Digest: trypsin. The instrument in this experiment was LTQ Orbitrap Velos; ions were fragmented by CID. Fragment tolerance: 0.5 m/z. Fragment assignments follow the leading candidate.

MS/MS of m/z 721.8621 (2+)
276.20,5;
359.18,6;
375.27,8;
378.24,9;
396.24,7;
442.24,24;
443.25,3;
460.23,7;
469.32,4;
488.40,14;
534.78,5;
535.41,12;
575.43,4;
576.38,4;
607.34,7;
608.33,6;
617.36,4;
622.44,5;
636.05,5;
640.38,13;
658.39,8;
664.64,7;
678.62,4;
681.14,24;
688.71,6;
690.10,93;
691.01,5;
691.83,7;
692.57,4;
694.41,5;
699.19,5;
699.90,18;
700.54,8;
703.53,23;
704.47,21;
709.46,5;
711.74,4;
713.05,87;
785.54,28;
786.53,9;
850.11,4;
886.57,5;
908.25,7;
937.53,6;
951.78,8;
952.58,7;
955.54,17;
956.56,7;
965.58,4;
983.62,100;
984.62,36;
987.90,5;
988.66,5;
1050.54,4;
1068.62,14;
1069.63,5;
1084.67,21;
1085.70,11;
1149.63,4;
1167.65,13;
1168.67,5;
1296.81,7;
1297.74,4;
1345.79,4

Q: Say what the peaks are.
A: y2 (276.20), y3 (375.27), y4 (488.40), y5 (617.36), y7 (785.54), y8 (886.57), y9 (983.62), y10 (1084.67), y13 (1345.79), b4 (359.18), b5 (460.23), b7 (658.39), b10 (955.54), b11 (1068.62), b12 (1167.65), b13 (1296.81), y9-H2O (965.58), b5-H2O (442.24), b7-H2O (640.38), b10-H2O (937.53), b11-H2O (1050.54), b12-H2O (1149.63), prec-H2O^2 (713.05), y7 M+1 (786.53), b10 M+1 (956.56), y9 M+1 (984.62), b11 M+1 (1069.63), y10 M+1 (1085.70), b12 M+1 (1168.67), b13 M+1 (1297.74)

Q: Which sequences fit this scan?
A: PGGM[+15.9949]TPTPAEIVEK 95%

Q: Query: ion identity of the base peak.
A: The annotation at m/z 983.62 is y9, which stands for the last 9 residues (PTPAEIVEK), charge 1+.

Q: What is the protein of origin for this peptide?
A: Ferredoxin/flavodoxin oxidoreductase,alpha subunit (CD630_01160, Q18CK8), residues 331 to 344.

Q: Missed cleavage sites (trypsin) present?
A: No.

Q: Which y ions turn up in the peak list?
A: y2, y3, y4, y5, y7, y8, y9, y10 and y13.